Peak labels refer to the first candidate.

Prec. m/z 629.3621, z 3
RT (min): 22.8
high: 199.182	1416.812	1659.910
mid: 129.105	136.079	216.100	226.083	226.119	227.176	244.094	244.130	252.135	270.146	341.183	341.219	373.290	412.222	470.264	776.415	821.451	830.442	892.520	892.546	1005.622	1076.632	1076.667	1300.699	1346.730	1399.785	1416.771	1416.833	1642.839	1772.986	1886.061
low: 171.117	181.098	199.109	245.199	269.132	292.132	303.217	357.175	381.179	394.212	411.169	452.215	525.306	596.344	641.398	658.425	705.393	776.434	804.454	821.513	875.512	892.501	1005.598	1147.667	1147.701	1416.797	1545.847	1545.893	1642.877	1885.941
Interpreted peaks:
245.199 → y2 +KV-(amid)
373.290 → y3 +K
658.425 → y6 +GLD
892.520 → y8 +AY
1005.598 → y9 +I
1076.632 → y10 +A
1147.667 → y11 +A
1416.812 → y14 +PTA
1545.847 → y15 +E
1659.910 → y16 +N
830.442 → y16^2
1772.986 → y17 +I
227.176 → b2 +II
341.219 → b3 +N
470.264 → b4 +E
821.451 → b16^2
641.398 → y6-NH3
804.454 → y7-NH3
875.512 → y8-NH3
1399.785 → y14-NH3
1642.877 → y16-NH3
199.182 → a2
1886.061 → p
181.098 → PT-H2O internal
199.109 → PT internal
226.083 → NE-H2O internal
244.094 → NE internal
244.130 → DK internal
252.135 → PTA-H2O internal
270.146 → PTA internal
341.183 → PTAA internal
357.175 → INE internal
Interpretation: IINEPTAAAIAYGLDKKV-(amid)
Match probability: 99%
Runners-up: -
Modifications: amidation on the C-terminus
Bonds covered: 11 of 17
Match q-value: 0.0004
From protein: Heat shock cognate 71 kDa protein (HSPA8, P11142)
Location: 172-189
Species: Homo sapiens
Neutral mass: 1885.064 Da

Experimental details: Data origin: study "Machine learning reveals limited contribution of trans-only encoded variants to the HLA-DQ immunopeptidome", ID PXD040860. The sample was prepared from Homo sapiens. Sample details: run type: fraction series; strain: IHW09090; material: HLA-homozygous B lymphoblastoid cells; medium: RPMI with 15% fetal bovine serum and sodium pyruvate; extract: HLA-DQ-bound peptides (SPVL3 antibody affinity eluate); fraction: RP-HPLC fraction 23. Sample preparation did not include digestion with a protease. The peptides were measured on TripleTOF 5600.